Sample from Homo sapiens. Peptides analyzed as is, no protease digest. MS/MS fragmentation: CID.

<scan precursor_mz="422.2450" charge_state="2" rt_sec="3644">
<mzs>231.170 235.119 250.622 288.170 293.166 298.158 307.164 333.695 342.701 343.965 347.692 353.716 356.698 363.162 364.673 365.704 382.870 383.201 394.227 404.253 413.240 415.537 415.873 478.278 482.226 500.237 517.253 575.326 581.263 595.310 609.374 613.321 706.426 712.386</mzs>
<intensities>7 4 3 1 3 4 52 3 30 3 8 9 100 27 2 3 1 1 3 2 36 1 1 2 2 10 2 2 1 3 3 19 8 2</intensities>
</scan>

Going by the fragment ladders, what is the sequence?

Charge 2+ and m/z 422.2450 put the neutral mass of the precursor at 842.475 Da.

y ions: C-terminus first, starting mass water plus a proton (19.018):
y2 231.170: +212.152 = maybe L/I + V; order not shown
y? 609.374: +378.204 = unidentified residues
y? 706.426: +97.052 = P
From the final y ion to the whole peptide (MH+): 137.06 = H

b ladder, starting at 1.007 for a proton, read from the N-terminus:
b2 235.119: +234.112 = maybe A + Y, or F + S, or H + P; order not shown
b? 500.237: +265.118 = maybe H + Q; order not shown
b? 613.321: +113.084 = L/I
b? 712.386: +99.065 = V
Spacing between the final b ion and MH+ minus water: 113.09 = L/I

The steps fix HP[265.118]LVL, where a mass stands for residues that they leave open. Leu and Ile weigh the same, so both are written L.

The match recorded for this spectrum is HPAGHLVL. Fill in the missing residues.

Gap 265.118 -> AGH (265.117)
Whole peptide: calculated 842.476 Da, measured 842.475.

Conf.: 99%
Fragment ions: 356.70 b7++ | 307.16 b6++ | 413.24 prec-H2O++ | 613.32 b6 | 500.24 b5 | 353.72 y7++ | 706.43 y7 | 347.69 b7-H2O++ | 231.17 y2 | 235.12 b2 | 298.16 b6-H2O++ | 250.62 b5++ | 609.37 y6 | 595.31 b6-H2O | 575.33 internal PAGHLV | 482.23 b5-H2O | 712.39 b7